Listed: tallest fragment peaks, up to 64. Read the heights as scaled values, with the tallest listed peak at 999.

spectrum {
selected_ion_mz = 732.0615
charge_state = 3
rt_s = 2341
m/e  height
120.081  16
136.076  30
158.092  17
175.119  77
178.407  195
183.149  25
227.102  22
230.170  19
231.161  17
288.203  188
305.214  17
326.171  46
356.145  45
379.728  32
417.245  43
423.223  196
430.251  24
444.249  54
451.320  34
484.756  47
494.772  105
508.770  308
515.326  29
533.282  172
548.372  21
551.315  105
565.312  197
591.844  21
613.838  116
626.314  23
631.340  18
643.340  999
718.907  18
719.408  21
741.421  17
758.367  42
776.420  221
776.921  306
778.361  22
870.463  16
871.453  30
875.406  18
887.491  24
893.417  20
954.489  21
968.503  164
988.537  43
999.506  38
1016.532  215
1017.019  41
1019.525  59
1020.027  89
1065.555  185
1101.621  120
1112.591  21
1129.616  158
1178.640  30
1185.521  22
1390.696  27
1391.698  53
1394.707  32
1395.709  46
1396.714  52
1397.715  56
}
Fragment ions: {"y1 +R": 175.12, "y2 +I": 288.20, "y3 +E": 417.25, "y5 +PE": 643.34, "y6 +D": 758.37, "y7 +L": 871.45, "y8 +P": 968.50, "y8^2+": 484.76, "y9 +P": 1065.56, "y9^2+": 533.28, "y10 +L": 1178.64, "b1^2+ +[TMTpro]-R": 231.16, "b4^2+ +APE": 379.73, "b5 +E": 887.49, "b5^2+": 444.25, "b6 +E": 1016.53, "b6^2+": 508.77, "b7 +L": 1129.62, "b7^2+": 565.31, "b8^2+ +P": 613.84, "b10^2+ +PL": 718.91, "b11^2+ +D": 776.42, "y1-NH3": 158.09, "y5-NH3": 626.31, "b2-NH3": 515.33, "b4-NH3": 741.42, "b5-NH3": 870.46, "b6-NH3": 999.51, "b7-NH3": 1112.59, "a6": 988.54, "a7": 1101.62, "internal PE": 227.10, "internal PLD": 326.17, "internal PEE": 356.15, "internal PPLD": 423.22, "whole tag": 305.21, "b10^2+ 13C": 719.41, "b11^2+ 13C": 776.92}
Peptide candidates:
* [TMTpro]-RAPEEELPPLDPEEIR, probability 99%
Modified residues: a TMTpro tag on the N-terminus
Molecular formula: C90[13C]7H157N23[15N]2O32
Calculated mass: 2193.1602 Da
Share of listed intensity explained: 79%
Backbone bonds with an ion: 12 of 15
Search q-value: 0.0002

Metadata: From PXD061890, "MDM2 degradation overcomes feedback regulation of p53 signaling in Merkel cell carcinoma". Source species: Homo sapiens. Protein digestion was performed with trypsin. Recorded with HCD fragmentation (instrument: Orbitrap Fusion Lumos).